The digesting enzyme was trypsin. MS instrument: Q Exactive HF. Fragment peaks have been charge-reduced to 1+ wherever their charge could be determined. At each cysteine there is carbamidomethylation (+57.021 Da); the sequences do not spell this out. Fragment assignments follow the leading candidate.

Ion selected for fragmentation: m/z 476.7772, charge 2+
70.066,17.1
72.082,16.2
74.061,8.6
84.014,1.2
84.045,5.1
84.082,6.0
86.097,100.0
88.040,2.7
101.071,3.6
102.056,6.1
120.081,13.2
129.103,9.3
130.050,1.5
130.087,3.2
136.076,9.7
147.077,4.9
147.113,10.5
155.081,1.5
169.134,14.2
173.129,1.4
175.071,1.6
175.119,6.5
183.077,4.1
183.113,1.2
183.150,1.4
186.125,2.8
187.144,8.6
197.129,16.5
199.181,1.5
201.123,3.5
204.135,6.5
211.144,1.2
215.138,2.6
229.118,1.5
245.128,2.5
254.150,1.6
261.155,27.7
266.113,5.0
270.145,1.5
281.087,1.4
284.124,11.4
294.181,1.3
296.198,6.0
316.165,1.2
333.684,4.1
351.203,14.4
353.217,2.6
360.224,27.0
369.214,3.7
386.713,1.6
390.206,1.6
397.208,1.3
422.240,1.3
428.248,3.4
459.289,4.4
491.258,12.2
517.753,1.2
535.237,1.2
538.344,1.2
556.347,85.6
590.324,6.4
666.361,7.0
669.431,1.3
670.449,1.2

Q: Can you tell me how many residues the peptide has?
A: 10 residues long.

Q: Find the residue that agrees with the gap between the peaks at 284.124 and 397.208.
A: The spacing comes out at 113.084. That corresponds to leucine or isoleucine (L/I), residue mass 113.084.

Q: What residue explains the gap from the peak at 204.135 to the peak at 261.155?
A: Gap: 57.020 | Match: glycine (G) | Residue mass: 57.021

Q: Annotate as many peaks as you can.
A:
  70.066 imm(P)
  72.082 imm(V)
  74.061 imm(T)
  84.045 a1
  84.082 imm(K-NH3)
  86.097 imm(L/I)
  101.071 imm(Q)
  129.103 y1-H2O
  130.087 y1-NH3
  147.113 y1
  155.081 a2
  169.134 internal PV-CO
  183.077 b2
  183.150 internal LP-CO
  186.125 y2-H2O
  187.144 internal TL-CO
  197.129 internal PV
  204.135 y2
  211.144 internal LP
  215.138 internal TL
  261.155 y3
  266.113 b3-H2O
  284.124 b3
  296.198 internal PVV
  353.217 internal PVVG
  360.224 y4
  369.214 a4
  397.208 b4
  459.289 y5
  556.347 y6
  669.431 y7

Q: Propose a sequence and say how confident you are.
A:
1. [-17.0265]-QATLPVVGGK (99%)

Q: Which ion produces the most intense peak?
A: Peak at m/z 86.097, assigned imm(L/I): the immonium ion of leucine or isoleucine.

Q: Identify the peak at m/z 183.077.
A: What appears at m/z 183.077 is b2, namely the first 2 residues (QA), charge 1+.

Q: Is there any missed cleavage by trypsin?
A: It has none.

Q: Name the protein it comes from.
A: Proline--tRNA ligase (SMACR_01158, A0A8S8ZFQ8), residues 32 to 41.